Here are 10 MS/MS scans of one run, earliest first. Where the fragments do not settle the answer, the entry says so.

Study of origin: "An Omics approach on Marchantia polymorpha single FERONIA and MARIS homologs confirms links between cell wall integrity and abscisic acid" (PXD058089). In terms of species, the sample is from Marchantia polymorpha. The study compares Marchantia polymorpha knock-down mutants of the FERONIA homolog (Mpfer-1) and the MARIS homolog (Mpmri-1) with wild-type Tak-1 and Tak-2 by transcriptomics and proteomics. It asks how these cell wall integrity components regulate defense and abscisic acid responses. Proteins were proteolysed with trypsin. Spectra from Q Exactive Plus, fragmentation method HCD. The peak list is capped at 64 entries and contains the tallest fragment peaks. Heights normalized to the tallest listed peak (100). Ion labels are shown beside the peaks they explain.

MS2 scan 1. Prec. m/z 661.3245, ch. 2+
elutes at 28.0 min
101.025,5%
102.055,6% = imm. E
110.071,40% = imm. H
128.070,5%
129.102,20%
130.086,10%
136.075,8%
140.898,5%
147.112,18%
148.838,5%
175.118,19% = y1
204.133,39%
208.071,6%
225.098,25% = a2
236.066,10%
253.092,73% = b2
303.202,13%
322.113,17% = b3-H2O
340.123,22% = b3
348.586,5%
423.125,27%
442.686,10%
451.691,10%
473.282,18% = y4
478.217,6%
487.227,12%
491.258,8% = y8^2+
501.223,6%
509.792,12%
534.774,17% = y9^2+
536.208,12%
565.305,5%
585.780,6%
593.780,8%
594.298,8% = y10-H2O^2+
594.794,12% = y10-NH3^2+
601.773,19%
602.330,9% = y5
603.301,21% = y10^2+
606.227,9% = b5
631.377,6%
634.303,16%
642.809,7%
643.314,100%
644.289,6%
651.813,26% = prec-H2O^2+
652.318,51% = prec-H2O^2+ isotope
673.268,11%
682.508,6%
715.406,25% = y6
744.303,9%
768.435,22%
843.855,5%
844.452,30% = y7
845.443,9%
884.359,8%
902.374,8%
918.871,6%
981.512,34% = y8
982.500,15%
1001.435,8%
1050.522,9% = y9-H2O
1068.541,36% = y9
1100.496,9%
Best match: DHSHEIEALNR via the M+1 peak (fairly high, 90%)

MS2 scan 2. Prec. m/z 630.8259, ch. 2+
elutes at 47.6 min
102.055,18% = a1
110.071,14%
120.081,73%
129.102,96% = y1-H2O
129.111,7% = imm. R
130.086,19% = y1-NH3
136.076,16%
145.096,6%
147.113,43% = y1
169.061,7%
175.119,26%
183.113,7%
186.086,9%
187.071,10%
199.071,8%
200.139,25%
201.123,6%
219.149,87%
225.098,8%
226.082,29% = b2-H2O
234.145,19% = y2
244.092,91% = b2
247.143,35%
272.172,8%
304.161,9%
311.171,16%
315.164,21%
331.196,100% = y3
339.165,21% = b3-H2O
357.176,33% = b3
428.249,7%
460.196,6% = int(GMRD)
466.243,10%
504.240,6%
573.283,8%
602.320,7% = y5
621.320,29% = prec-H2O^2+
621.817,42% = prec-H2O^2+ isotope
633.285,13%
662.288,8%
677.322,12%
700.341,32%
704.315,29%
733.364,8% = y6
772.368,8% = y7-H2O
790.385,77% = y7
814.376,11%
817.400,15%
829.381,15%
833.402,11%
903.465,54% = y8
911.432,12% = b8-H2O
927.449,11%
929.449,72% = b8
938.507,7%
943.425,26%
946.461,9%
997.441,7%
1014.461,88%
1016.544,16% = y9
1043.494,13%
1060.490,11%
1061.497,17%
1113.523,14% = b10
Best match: ENILGMRDPSK via the M+1 peak (high, 99%)

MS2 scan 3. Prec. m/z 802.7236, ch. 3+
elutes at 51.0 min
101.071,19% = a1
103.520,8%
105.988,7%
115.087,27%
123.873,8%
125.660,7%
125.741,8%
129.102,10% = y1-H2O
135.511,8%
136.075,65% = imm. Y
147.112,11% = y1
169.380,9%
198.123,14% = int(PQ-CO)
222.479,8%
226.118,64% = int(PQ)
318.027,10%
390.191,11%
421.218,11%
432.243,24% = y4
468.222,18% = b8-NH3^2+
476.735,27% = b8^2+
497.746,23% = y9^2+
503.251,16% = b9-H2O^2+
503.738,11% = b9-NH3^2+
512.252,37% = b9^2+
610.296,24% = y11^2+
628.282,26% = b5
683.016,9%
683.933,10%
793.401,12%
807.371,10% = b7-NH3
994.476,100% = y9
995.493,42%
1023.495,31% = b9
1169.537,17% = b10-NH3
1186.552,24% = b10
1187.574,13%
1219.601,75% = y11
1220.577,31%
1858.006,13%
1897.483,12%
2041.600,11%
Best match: QYQHAPVQAYPQPSYQSPSTK via the M+1 peak (fairly high, 90%)

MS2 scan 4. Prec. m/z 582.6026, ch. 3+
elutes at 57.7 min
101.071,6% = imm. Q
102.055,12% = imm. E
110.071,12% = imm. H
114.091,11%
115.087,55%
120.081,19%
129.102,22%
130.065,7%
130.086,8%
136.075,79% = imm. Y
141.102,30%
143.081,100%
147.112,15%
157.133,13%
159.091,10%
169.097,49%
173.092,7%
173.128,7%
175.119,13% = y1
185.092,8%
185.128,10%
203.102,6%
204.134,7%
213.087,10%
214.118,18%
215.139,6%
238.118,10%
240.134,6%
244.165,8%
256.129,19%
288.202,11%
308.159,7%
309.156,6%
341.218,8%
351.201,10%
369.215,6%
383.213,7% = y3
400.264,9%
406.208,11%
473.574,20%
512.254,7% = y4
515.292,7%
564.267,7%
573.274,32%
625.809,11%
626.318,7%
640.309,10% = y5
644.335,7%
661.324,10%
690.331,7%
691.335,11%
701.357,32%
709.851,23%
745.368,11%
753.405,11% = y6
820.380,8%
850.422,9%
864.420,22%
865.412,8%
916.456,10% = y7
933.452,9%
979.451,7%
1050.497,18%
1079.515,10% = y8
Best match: YNEC[+57.0215]VYYLQEHAR via the M+1 peak (medium, 75%); or something else (very low, 25%)

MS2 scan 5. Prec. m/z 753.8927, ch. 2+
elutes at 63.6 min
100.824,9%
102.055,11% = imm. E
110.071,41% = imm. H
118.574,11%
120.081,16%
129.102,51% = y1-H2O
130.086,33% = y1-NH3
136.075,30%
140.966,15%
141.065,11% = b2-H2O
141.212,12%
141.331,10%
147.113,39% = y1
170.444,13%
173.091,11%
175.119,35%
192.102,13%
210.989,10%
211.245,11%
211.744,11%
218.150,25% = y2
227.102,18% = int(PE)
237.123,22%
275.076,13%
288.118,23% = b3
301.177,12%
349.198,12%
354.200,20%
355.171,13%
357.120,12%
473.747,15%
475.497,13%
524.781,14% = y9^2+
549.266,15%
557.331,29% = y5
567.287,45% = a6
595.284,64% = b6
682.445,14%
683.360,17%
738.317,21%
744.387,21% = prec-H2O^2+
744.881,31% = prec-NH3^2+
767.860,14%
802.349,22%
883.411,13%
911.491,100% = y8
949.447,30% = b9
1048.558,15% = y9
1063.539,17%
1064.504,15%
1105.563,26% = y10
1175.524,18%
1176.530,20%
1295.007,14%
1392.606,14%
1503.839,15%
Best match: GTEIGHPWAPELAK via the M+1 peak (high, 99%)

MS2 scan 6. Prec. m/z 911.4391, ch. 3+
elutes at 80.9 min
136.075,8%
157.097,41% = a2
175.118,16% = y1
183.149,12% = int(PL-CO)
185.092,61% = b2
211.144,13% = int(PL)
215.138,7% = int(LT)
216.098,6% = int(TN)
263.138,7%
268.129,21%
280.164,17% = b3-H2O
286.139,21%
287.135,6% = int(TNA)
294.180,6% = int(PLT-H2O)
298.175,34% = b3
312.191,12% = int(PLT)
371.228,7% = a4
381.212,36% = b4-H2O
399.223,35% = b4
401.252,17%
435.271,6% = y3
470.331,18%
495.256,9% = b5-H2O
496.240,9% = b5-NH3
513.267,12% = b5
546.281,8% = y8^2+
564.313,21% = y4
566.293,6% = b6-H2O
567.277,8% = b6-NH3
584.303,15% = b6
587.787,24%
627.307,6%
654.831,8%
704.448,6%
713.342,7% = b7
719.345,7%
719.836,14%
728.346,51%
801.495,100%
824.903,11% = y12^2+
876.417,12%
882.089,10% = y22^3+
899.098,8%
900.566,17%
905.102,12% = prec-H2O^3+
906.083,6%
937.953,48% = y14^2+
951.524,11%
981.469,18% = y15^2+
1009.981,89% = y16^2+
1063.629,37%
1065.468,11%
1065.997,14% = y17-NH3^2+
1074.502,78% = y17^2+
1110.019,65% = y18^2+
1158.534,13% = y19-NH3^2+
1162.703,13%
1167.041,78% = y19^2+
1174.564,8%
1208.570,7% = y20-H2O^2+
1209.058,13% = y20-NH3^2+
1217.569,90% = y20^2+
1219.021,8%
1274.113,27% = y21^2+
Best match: SPLTNAEGSPEWIEEQRQDEFLR via the M+1 peak (high, 99%)

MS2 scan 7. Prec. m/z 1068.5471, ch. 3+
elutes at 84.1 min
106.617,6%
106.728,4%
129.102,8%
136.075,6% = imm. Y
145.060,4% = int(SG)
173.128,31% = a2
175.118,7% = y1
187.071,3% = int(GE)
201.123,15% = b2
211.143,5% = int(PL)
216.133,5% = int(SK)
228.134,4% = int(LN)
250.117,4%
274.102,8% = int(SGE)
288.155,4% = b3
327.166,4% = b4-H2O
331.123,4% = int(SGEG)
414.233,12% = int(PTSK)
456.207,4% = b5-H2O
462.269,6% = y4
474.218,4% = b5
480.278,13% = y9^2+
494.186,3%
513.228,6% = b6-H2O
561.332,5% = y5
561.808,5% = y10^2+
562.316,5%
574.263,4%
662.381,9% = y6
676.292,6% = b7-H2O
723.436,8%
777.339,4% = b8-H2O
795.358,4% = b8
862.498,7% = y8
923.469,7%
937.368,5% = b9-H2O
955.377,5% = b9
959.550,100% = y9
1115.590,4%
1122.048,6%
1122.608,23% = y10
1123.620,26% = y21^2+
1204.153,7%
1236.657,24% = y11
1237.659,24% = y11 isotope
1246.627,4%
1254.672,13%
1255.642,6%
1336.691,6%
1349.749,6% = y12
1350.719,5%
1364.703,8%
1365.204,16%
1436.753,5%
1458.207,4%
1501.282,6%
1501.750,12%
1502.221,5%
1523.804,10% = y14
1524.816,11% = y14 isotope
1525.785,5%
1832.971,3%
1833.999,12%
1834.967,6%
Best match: SISGEGYTC[+57.0215]PTSKPLVSSLNYPSLTVSSLR via the M+3 peak (high, 99%)

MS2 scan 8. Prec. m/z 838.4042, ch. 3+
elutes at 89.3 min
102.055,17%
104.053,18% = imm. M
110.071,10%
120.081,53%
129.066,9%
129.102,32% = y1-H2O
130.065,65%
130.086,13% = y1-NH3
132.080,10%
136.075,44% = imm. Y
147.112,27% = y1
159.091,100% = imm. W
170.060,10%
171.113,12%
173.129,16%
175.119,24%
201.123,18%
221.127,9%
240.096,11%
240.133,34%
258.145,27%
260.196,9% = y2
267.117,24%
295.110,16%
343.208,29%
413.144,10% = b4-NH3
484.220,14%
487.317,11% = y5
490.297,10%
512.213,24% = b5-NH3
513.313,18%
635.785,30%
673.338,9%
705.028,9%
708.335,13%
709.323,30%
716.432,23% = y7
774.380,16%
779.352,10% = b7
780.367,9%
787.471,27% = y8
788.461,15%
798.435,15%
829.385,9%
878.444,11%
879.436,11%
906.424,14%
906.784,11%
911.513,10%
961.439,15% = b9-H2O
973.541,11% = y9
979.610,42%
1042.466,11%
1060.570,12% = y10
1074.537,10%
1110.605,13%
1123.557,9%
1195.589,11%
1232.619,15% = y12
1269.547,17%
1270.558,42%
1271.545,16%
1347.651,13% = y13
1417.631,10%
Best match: QPM[+15.9949]GVYSSLWN[+0.9840]GDSWATQGGLIK via the M+1 peak (medium, 80%); or QPM[+15.9949]GVYSSLWNGDSWATQGGLIK via the M+2 peak (very low, 10%)
Either deamidation, or the instrument picked a heavier isotope.

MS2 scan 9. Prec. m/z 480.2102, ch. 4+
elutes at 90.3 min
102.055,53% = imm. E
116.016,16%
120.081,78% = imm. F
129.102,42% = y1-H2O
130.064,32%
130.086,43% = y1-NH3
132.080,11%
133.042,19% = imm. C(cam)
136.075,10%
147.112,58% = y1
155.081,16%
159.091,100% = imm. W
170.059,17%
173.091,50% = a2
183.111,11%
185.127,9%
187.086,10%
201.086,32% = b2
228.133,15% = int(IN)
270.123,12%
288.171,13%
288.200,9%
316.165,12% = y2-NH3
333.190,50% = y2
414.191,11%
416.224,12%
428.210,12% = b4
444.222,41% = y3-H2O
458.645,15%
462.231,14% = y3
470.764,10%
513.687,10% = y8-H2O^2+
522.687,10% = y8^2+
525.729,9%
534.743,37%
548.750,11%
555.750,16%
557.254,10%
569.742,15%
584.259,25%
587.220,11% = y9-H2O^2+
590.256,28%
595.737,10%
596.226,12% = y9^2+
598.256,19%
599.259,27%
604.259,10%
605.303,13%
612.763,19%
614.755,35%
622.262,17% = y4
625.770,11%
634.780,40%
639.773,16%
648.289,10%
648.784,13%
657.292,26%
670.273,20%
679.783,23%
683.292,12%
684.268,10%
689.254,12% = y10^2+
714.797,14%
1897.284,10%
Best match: AEINLWFPEGTC[+57.0215]EWK with a calcium ion in place of two protons (+37.947 Da); the site is not settled (fairly high, 90%)

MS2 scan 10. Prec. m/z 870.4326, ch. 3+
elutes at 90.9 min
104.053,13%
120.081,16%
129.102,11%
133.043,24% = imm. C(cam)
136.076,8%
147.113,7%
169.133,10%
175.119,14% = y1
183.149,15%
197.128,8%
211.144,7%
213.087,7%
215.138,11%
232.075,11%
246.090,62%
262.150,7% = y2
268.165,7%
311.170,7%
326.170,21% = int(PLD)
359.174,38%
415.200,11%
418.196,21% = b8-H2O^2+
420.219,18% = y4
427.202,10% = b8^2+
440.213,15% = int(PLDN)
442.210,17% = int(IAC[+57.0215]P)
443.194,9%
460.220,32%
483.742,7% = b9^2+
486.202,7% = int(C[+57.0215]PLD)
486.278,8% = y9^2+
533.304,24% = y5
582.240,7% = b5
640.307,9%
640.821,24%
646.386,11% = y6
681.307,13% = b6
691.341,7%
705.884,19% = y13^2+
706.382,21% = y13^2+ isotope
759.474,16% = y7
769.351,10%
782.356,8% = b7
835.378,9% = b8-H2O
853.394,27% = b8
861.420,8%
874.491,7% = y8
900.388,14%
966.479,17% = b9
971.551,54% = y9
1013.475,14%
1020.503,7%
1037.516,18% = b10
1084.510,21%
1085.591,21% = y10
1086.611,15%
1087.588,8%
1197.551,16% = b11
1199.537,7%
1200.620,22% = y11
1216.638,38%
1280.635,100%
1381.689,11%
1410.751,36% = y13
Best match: GHSNWVTAIAC[+57.0215]PLDNPDLILSASR via the M+2 peak (fairly high, 90%)